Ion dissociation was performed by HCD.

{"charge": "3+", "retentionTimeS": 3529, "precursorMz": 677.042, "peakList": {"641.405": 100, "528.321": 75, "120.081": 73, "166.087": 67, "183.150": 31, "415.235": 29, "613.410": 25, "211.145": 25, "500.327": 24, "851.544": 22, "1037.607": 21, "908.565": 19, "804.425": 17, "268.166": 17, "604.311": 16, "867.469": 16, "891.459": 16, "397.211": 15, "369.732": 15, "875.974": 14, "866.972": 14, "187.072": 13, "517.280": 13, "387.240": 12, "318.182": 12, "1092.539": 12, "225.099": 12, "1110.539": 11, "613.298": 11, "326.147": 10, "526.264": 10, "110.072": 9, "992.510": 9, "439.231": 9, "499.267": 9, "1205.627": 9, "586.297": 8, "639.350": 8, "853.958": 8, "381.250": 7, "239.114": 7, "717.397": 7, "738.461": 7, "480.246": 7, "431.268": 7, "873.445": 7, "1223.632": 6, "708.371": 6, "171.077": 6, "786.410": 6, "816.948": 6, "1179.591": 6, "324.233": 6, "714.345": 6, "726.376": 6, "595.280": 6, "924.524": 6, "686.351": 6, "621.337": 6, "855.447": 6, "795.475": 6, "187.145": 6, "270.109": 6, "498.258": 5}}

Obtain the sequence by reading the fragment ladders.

Precursor m/z 677.042 at 3+ works out to 2028.104 Da neutral mass.

y series from the C-terminal end, starting value H2O + H+ (19.018):
y1 166.087: +147.069 = F
y? 517.280: +351.193 = a gap, left open
y? 604.311: +87.031 = S
y? 717.397: +113.086 = L/I
y? 804.425: +87.028 = S
y? 891.459: +87.034 = S
y? 992.510: +101.051 = T
The last y ion falls 1036.60 short of MH+, which corresponds to a gap, left open

b series, N-terminal residue first, counted from a proton (1.007):
b2 211.145: +210.138 = perhaps L/I + P (order unknown)
b3 324.233: +113.088 = L/I
b4 381.250: +57.017 = G
b5 528.321: +147.071 = F
b6 641.405: +113.084 = L/I
b7 738.461: +97.056 = P
b8 851.544: +113.083 = L/I
b9 908.565: +57.021 = G
b10 1037.607: +129.042 = E

That gives [210.138 Da]LGFLPLGETSSLS[351.193 Da]F; these steps do not settle the rest. Leu and Ile weigh the same, so both are written L.

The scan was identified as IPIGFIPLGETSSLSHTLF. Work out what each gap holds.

The gap of 210.138 is IP, calculated 210.137.
The gap of 351.193 is HTL, calculated 351.191.
The whole peptide comes to 2028.093 Da, against 2028.104 measured.

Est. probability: 95%
Annotation: 110.072 is imm(H), 120.081 is imm(F), 166.087 is y1, 183.150 is a2, 187.072 is internal-GE, 211.145 is b2, 225.099 is internal-SH, 239.114 is internal-HT, 268.166 is internal-PIG, 318.182 is internal-IGF, 324.233 is b3, 326.147 is internal-SHT, 381.250 is b4, 397.211 is internal-PLGE, 415.235 is internal-PIGF, 431.268 is internal-IGFI, 439.231 is internal-LSHT, 498.258 is internal-PLGET, 499.267 is y4-H2O, 500.327 is a5, 517.280 is y4, 528.321 is b5, 586.297 is y5-H2O, 604.311 is y5, 613.410 is a6, 639.350 is y18+++, 641.405 is b6, 717.397 is y6, 738.461 is b7, 786.410 is y7-H2O, 804.425 is y7, 851.544 is b8, 866.972 is b17-H2O++, 867.469 is b17-H2O++ isotope, 873.445 is y8-H2O, 875.974 is b17++, 891.459 is y8, 908.565 is b9, 992.510 is y9, 1037.607 is b10